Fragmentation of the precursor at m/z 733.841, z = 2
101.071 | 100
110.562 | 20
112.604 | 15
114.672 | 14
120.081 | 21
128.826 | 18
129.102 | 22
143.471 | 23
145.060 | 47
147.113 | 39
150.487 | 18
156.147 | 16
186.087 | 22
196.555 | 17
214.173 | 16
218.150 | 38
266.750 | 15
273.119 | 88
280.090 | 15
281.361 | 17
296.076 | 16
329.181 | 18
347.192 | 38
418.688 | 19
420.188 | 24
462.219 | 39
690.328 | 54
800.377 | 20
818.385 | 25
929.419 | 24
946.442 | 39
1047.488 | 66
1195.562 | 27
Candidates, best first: {"SGQFTQQDIDEAK": "almost certain"}
Modified residues: none | Elemental formula: C61H95N17O25 | Theoretical neutral mass: 1465.6685 Da | Share of listed intensity explained: 73% | Backbone bonds with an ion: 10 of 12 | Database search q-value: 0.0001 | Protein's organism: Sparus aurata | Order taken from the database: S1-G2, D8-I9
Ion assignments:
101.071 | 100 [imm. Q]
110.562 | 20 [?]
112.604 | 15 [?]
114.672 | 14 [?]
120.081 | 21 [imm. F]
128.826 | 18 [?]
129.102 | 22 [y1-18]
143.471 | 23 [?]
145.060 | 47 [b2]
147.113 | 39 [y1]
150.487 | 18 [?]
156.147 | 16 [?]
186.087 | 22 [internal-GQ]
196.555 | 17 [?]
214.173 | 16 [?]
218.150 | 38 [y2]
266.750 | 15 [?]
273.119 | 88 [b3]
280.090 | 15 [?]
281.361 | 17 [?]
296.076 | 16 [?]
329.181 | 18 [y3-18]
347.192 | 38 [y3]
418.688 | 19 [?]
420.188 | 24 [b4]
462.219 | 39 [y4]
690.328 | 54 [y6]
800.377 | 20 [y7-18]
818.385 | 25 [y7]
929.419 | 24 [y8-17]
946.442 | 39 [y8]
1047.488 | 66 [y9]
1195.562 | 27 [?]

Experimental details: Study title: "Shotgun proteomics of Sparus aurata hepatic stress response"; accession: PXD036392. Sample source (organism): Sparus aurata. Cleaved with trypsin. Instrument of acquisition: Q Exactive.